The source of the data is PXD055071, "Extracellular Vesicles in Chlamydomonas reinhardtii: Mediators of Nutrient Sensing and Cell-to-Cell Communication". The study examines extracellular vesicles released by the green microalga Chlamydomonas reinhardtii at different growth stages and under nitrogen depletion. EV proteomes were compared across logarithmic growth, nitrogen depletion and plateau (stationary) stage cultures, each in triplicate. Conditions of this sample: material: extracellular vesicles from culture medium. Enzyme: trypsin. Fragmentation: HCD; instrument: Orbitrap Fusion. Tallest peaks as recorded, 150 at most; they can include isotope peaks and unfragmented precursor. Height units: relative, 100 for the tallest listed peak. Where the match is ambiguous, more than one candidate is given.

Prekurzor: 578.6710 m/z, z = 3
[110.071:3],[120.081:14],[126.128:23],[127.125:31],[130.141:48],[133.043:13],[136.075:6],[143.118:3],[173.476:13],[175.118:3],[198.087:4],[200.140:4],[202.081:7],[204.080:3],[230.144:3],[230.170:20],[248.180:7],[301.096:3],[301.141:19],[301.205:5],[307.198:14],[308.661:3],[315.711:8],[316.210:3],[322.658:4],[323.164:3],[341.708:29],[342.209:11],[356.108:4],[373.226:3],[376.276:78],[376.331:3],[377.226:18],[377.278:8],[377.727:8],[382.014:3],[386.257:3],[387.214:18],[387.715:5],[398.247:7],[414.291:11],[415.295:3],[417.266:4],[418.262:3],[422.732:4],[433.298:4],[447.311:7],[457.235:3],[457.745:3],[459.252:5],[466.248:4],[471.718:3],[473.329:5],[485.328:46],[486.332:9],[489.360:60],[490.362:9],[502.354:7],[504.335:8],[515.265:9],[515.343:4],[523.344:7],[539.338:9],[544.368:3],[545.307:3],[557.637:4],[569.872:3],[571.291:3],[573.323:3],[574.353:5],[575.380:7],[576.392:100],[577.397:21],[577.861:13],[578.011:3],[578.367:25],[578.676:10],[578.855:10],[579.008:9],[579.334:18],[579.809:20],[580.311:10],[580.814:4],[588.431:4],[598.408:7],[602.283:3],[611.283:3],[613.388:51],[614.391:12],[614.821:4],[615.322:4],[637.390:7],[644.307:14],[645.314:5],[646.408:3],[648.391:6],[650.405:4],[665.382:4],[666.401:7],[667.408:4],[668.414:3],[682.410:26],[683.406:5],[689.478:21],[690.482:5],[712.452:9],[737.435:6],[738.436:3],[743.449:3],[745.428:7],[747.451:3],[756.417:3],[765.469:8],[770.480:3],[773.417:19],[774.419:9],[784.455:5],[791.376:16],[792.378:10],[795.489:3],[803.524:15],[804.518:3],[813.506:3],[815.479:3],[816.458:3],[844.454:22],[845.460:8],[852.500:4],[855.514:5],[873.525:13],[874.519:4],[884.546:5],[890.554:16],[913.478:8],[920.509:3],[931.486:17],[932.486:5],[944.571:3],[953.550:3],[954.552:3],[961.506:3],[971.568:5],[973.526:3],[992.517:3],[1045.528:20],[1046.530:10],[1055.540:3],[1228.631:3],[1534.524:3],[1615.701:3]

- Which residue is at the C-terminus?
  K = lysine.

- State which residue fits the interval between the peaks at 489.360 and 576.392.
  A difference of 87.032 is observed; it matches serine (S), residue mass 87.032.

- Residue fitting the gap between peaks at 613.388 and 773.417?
  The separation is 160.029, consistent with cysteine (C) with carbamidomethylation at residue mass 160.031.

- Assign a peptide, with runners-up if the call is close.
  - (tmt)-ALAQC(cam)ASNLSIK(tmt): 0.99

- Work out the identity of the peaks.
  126.128: tag reporter | 127.125: tag reporter | 130.141: tag reporter | 133.043: immonium C(cam) | 202.081: internal-SN | 230.170: whole tag | 301.205: b1 | 376.276: y1 | 377.278: y1 13C | 414.291: b2 | 415.295: b2 13C | 485.328: b3 | 486.332: b3 13C | 489.360: y2 | 490.362: y2 13C | 576.392: y3 | 577.397: y3 13C | 613.388: b4 | 614.391: b4 13C | 689.478: y4 | 690.482: y4 13C | 745.428: a5 | 773.417: b5 | 774.419: b5 13C | 803.524: y5 | 816.458: a6 | 844.454: b6 | 845.460: b6 13C | 873.525: y6-NH3 | 890.554: y6 | 913.478: b7-H2O | 931.486: b7 | 932.486: b7 13C | 1045.528: b8 | 1046.530: b8 13C

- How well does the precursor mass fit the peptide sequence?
  0.0 ppm, based on a calculated m/z of 578.6710.

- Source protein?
  Phosphoenolpyruvate carboxylase 2 (Ppc2, Q6R2V6), residues 50 to 61; it is shared, with other genes numbering 1.